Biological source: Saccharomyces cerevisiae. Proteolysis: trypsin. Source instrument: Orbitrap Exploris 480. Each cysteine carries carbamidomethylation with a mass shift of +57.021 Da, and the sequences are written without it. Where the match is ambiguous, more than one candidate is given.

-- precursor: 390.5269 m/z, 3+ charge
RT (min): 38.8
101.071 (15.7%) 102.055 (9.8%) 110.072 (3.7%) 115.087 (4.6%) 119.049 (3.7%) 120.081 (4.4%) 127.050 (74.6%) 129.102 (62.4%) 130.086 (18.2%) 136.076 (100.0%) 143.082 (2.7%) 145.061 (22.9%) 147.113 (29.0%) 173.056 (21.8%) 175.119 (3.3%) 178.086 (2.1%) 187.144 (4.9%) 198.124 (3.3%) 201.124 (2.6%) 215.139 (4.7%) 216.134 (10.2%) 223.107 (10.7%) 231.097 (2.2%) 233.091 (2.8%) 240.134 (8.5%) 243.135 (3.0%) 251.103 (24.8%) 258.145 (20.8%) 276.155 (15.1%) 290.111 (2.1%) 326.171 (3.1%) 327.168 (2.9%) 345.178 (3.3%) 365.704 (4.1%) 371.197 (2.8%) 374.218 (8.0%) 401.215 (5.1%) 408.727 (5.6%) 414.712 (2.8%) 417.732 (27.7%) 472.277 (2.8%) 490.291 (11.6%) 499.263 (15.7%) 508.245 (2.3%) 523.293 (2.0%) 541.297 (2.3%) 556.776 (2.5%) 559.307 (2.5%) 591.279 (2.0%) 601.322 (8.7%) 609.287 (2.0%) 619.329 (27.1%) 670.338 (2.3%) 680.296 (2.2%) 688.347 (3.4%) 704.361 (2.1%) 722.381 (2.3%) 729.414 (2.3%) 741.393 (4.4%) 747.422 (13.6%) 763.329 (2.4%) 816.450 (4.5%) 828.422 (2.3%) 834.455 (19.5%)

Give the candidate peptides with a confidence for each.
#1 GDYSKETIEK: near certain, 99%

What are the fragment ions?
102.055 [Imm-E] | 129.102 [y1-H2O] | 130.086 [y1-NH3] | 136.076 [Imm-Y] | 145.061 [a2] | 147.113 [y1] | 173.056 [b2] | 187.144 [int. TI-CO] | 198.124 [int. SK-H2O] | 215.139 [int. TI] | 216.134 [int. SK] | 223.107 [int. YS-CO] | 231.097 [int. ET] | 233.091 [int. YS-H2O] | 243.135 [int. IE] | 251.103 [int. YS] | 258.145 [y2-H2O] | 276.155 [y2] | 327.168 [int. SKE-H2O] | 345.178 [int. SKE] | 365.704 [y6-NH3²⁺] | 374.218 [y6²⁺] | 408.727 [y7-H2O²⁺] | 417.732 [y7²⁺] | 472.277 [y4-H2O] | 490.291 [y4] | 499.263 [y8²⁺] | 556.776 [y9²⁺] | 601.322 [y5-H2O] | 619.329 [y5] | 729.414 [y6-H2O] | 747.422 [y6] | 763.329 [b7-H2O] | 816.450 [y7-H2O] | 834.455 [y7]

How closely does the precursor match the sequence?
The m/z calculates to 390.5277, so the error is -2.0 ppm.